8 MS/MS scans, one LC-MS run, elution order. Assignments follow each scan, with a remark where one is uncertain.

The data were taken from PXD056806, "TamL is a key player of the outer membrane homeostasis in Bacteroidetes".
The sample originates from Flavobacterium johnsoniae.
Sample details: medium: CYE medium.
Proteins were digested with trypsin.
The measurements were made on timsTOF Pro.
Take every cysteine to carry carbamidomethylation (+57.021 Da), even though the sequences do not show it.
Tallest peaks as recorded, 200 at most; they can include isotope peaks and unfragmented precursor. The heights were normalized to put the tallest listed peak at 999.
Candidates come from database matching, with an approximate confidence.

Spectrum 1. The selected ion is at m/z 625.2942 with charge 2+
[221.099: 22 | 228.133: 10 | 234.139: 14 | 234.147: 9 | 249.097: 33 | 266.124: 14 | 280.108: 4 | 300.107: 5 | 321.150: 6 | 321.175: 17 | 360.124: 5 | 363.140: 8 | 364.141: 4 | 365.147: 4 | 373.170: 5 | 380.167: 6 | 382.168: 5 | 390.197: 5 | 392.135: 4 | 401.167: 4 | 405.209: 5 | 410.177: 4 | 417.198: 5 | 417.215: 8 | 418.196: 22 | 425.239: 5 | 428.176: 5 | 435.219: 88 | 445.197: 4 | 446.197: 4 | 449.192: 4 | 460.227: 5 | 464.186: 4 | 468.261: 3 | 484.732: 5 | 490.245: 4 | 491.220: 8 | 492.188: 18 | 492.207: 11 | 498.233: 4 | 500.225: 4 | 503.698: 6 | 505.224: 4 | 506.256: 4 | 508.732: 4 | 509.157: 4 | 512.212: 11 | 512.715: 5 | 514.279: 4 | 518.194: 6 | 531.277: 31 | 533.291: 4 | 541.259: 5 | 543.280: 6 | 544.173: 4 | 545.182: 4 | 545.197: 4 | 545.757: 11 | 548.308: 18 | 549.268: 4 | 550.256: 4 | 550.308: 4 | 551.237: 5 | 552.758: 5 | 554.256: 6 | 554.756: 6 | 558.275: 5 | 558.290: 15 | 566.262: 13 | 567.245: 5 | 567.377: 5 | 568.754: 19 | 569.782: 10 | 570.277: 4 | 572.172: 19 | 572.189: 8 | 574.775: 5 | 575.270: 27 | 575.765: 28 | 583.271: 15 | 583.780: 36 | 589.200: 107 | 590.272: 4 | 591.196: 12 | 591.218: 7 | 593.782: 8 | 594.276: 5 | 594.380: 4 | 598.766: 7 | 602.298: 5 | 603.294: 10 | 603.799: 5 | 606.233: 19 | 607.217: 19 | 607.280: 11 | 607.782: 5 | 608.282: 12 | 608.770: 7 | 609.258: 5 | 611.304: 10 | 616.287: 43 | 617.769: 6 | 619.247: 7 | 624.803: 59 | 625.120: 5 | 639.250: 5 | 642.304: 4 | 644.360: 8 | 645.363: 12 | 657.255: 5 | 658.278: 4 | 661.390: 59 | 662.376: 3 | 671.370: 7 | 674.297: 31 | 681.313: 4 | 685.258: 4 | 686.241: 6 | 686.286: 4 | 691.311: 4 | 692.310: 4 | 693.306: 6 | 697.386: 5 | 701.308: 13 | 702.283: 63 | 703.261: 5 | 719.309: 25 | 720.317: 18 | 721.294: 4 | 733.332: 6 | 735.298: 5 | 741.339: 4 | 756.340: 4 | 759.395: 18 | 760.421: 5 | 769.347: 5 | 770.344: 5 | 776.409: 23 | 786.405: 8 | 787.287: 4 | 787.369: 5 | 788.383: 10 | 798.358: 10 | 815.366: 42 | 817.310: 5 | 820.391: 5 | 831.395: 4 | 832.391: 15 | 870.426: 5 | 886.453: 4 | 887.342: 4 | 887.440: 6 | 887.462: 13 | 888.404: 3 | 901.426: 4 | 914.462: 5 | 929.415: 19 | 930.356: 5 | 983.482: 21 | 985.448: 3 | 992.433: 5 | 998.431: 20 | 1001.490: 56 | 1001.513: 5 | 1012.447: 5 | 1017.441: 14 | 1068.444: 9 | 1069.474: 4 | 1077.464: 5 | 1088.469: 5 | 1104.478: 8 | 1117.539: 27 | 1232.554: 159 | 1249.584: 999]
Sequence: unidentified

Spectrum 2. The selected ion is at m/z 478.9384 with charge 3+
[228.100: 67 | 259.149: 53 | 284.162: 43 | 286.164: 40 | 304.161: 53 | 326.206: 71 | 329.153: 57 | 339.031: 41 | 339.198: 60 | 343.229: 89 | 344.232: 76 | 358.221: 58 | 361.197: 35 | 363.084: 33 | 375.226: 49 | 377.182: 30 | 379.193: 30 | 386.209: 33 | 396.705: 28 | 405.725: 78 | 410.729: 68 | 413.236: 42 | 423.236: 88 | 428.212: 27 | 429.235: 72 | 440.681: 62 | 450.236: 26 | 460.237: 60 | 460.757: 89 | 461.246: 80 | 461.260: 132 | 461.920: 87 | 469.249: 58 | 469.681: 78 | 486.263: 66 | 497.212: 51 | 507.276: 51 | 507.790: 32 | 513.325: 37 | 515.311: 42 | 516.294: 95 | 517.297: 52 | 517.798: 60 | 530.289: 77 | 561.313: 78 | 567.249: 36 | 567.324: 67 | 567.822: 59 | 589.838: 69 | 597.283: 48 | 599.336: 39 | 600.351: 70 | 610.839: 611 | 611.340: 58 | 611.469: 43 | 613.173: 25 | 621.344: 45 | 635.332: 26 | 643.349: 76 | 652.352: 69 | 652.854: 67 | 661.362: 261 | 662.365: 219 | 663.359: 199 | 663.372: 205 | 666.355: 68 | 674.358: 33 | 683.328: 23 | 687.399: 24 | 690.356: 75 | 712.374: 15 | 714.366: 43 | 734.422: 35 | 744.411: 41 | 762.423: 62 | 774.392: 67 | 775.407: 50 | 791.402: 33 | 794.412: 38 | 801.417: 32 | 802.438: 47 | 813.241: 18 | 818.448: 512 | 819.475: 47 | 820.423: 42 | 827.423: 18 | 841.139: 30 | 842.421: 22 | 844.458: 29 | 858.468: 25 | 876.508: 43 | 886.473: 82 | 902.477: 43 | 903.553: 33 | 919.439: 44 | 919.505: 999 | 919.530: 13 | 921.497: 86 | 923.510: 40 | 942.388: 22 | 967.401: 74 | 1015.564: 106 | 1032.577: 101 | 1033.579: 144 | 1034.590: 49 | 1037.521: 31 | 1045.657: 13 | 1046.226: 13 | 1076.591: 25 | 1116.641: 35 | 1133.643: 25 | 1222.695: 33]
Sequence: no reliable match

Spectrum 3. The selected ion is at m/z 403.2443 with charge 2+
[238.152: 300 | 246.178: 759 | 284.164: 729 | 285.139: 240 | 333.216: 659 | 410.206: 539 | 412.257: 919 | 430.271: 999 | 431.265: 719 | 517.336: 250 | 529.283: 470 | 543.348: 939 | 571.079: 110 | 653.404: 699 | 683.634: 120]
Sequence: YVIPSVK (confidence 0.85) / anything else (confidence 0.15)
Modified residues: none
Species: Flavobacterium johnsoniae
Explained peaks:
y2: 246.178
y3: 333.216
y4: 430.271
y5: 543.348
y4-H2O: 412.257

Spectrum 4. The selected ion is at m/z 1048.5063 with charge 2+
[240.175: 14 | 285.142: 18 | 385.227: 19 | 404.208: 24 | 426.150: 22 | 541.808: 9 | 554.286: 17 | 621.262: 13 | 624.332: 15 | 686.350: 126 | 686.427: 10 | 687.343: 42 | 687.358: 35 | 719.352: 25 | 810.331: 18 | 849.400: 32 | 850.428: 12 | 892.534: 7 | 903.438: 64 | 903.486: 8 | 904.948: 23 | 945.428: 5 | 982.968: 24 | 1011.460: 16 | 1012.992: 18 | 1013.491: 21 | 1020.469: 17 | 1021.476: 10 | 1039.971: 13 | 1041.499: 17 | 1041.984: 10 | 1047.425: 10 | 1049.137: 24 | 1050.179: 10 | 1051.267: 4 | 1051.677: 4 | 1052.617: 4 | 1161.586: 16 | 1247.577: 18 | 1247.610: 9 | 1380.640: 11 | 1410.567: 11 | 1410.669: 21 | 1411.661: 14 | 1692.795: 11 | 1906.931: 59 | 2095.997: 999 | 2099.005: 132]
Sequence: no peptide assigned

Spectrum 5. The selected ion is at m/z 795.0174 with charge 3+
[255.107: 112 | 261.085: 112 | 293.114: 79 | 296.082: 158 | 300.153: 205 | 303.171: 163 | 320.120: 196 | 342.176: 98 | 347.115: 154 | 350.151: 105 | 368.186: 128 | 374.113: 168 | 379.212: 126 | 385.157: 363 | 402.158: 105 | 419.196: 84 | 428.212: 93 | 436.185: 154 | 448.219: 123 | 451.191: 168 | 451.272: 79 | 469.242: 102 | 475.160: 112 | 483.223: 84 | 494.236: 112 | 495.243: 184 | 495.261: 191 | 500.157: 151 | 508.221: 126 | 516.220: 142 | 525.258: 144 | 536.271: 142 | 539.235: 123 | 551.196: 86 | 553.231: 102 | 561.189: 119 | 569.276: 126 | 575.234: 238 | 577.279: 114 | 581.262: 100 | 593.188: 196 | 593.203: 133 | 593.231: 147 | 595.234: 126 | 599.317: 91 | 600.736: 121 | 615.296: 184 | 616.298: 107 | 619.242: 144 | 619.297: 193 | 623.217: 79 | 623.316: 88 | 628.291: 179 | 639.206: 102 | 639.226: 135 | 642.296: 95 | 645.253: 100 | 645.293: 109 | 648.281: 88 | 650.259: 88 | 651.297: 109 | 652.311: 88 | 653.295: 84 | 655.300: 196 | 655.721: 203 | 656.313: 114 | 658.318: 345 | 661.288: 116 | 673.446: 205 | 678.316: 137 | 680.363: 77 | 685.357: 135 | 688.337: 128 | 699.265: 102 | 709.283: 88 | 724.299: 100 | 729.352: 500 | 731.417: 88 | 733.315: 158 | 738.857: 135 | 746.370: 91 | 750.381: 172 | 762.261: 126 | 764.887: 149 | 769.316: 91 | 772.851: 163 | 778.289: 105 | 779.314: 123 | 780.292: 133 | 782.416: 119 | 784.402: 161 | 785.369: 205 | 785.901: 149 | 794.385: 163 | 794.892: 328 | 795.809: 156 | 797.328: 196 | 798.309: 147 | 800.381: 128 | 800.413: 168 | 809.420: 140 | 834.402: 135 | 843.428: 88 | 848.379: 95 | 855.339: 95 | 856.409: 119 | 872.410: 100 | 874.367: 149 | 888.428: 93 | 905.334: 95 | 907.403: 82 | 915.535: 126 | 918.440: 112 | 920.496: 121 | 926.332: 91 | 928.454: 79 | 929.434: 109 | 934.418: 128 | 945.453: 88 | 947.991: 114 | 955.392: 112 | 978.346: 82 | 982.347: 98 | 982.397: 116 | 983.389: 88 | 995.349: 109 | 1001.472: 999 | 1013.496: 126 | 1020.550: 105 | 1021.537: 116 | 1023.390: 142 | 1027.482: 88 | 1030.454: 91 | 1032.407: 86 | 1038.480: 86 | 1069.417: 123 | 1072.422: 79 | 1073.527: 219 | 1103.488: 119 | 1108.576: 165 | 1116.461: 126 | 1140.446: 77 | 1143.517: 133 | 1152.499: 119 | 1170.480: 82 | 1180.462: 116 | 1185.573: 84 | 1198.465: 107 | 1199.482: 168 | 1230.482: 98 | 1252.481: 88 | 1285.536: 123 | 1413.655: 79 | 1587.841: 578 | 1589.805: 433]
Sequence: none found

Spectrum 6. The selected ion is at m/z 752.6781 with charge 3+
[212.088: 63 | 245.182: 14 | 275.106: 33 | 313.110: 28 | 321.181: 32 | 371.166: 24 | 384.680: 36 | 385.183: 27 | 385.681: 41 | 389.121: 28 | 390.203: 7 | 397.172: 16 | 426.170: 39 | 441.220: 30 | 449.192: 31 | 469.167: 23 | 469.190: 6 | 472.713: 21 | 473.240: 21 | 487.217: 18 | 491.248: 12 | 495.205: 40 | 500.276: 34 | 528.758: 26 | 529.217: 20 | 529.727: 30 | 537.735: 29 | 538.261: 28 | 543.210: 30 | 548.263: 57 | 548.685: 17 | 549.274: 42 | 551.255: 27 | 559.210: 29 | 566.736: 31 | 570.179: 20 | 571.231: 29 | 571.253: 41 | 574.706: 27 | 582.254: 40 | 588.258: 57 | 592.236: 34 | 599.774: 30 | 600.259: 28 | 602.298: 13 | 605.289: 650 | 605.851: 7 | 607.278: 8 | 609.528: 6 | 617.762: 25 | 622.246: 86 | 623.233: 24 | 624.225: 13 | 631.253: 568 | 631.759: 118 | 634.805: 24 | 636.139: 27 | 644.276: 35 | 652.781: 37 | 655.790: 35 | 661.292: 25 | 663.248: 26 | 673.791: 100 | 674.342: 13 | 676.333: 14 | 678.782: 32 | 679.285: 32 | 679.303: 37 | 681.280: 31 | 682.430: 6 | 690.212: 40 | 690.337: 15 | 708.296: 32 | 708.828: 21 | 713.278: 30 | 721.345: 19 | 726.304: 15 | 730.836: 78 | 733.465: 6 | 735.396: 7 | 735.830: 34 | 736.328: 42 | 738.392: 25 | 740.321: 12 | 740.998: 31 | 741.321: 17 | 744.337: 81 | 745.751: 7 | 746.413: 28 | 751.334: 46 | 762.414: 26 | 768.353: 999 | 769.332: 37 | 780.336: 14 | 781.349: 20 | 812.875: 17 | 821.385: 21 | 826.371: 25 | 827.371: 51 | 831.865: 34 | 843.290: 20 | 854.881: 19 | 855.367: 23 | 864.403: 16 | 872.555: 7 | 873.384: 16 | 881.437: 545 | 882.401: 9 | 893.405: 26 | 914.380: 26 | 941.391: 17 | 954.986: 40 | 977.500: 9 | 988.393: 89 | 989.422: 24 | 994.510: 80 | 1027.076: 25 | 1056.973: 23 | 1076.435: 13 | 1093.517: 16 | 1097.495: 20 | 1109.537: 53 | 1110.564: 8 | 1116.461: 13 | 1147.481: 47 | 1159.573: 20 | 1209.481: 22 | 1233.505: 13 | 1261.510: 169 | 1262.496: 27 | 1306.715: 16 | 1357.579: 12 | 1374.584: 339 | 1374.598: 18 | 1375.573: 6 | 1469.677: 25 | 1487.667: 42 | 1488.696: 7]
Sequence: no reliable match
Several fragments fit a peptide of similar m/z: LDHSEGSFDSADLIYGGDTQK [z=3] - y4 491.248, y5 548.263, b5 582.254, y6 605.289, b7 726.304, y7 768.353, y8 881.437, b13 1374.584, b14 1487.667

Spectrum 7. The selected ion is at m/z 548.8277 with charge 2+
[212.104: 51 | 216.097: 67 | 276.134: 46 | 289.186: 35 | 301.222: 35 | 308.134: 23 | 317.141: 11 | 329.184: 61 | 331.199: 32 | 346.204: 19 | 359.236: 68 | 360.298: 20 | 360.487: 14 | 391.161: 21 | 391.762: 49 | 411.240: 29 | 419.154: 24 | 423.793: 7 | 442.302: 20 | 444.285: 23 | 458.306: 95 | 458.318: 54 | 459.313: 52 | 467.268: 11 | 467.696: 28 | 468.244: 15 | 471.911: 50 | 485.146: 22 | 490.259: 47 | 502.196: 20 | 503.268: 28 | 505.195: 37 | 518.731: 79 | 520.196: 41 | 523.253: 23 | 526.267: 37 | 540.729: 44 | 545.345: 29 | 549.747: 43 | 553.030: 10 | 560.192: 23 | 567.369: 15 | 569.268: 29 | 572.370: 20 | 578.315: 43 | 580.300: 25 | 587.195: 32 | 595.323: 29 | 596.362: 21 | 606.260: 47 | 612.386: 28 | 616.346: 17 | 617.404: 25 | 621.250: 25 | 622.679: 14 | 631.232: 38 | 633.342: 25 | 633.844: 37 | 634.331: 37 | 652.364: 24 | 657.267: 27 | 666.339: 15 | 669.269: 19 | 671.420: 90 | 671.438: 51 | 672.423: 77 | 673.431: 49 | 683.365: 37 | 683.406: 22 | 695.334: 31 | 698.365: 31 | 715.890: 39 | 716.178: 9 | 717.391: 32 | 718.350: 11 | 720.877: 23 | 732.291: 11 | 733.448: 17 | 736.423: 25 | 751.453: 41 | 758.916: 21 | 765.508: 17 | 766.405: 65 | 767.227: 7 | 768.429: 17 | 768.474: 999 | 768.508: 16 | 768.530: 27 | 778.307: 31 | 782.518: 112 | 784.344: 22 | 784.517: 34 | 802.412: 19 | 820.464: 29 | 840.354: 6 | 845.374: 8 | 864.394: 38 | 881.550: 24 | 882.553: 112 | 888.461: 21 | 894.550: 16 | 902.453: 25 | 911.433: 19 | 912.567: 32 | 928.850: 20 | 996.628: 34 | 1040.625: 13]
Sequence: unknown

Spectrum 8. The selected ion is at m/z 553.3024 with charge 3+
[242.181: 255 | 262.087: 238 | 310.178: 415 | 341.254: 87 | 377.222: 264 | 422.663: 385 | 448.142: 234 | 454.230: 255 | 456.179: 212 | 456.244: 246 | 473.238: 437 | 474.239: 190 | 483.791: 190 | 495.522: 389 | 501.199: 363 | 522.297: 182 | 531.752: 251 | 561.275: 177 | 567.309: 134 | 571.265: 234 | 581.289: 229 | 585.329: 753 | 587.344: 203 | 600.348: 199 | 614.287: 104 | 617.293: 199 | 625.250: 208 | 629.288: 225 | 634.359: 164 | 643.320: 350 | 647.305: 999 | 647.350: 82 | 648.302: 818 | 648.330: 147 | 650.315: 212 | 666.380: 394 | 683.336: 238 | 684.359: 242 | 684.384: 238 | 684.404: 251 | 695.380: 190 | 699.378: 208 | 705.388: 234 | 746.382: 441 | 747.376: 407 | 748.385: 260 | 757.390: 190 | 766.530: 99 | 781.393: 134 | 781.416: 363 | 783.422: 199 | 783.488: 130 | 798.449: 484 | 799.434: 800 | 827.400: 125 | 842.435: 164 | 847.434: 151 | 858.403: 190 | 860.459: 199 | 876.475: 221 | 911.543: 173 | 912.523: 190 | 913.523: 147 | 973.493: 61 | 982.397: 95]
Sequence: unidentified
Several fragments fit a peptide of similar m/z: LKVDEVNLVSSYYK [z=3] - y2 310.178, b3 341.254, y3 473.238, b5 585.329, y5 647.305, y8 973.493